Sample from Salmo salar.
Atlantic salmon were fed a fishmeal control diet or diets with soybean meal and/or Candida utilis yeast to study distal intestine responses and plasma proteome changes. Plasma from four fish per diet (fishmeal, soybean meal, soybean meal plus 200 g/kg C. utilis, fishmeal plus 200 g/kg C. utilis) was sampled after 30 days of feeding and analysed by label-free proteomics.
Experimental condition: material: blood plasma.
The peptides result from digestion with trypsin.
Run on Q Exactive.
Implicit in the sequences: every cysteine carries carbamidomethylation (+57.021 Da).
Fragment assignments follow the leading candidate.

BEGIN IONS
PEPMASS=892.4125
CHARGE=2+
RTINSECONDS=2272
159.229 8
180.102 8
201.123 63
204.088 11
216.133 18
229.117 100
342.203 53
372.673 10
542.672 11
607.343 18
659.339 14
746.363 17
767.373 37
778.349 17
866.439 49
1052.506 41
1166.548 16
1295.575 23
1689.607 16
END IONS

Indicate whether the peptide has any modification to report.
Yes. Reportable: oxidation on M4.

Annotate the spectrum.
y6+ at 607.343; y7+ +C at 767.373; y8+ +V at 866.439; y10+ +GE at 1052.506; y11+ +N at 1166.548; y12+ +E at 1295.575; y14++ +LM(ox) at 778.349; b2+ +VE at 229.117; b3+ +L at 342.203; y14-CH4SO++ at 746.363; a2+ at 201.123; internal SK at 216.133

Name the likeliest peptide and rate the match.
VELM(ox)ENGEVCSSASKK
How sure: 99%